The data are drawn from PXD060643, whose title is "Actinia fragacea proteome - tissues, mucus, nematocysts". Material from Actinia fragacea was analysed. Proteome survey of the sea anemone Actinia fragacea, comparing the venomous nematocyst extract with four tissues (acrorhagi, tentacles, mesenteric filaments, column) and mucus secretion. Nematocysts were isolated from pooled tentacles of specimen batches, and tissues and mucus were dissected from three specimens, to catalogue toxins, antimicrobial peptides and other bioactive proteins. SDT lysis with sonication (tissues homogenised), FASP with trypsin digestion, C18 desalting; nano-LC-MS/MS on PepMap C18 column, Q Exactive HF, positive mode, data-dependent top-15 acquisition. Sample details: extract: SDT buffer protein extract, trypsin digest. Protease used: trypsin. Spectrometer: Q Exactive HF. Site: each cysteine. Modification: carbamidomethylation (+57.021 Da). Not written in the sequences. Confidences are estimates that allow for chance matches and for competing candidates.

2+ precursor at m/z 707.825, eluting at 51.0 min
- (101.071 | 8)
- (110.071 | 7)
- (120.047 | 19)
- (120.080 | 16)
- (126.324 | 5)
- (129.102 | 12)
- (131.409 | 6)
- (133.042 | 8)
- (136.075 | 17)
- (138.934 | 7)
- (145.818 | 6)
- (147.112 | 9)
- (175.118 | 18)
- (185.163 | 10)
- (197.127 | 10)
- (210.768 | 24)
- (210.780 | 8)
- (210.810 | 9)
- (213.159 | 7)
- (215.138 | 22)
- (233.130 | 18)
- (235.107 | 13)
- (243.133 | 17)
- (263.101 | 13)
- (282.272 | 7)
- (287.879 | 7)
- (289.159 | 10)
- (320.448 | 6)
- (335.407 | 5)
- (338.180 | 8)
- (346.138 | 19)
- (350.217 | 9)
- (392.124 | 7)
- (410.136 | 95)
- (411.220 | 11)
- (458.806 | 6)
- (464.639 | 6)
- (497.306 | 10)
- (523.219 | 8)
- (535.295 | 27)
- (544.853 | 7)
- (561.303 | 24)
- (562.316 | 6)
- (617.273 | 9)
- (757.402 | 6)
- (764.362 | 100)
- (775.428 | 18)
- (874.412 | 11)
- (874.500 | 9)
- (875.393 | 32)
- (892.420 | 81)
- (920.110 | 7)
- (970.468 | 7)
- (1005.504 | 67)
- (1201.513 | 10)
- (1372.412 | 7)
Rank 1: DFM[+15.9949]IQGGDFVNR (confidence 0.99)
Mods: oxidation on M3; Formula: C61H91N17O20S; Calculated monoisotopic mass: 1413.6347 Da; Explained intensity: 56%; Bond coverage: 7 of 11; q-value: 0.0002; Measured neutral mass: 1413.635 Da; Stretches of unproven order: D1-F2, G6-D8, F9-V10
Identified fragments: y1 (175.118), y2 (289.159), y4 (535.295), y7 (764.362), y8 (892.420), y9 (1005.504), b2 (263.101), b3 (410.136), b4 (523.219), y8-H2O (874.412), y8-NH3 (875.393), b3-CH4SO (346.138), b3-H2O (392.124), a2 (235.107), Imm-Q (101.071), Imm-F (120.080)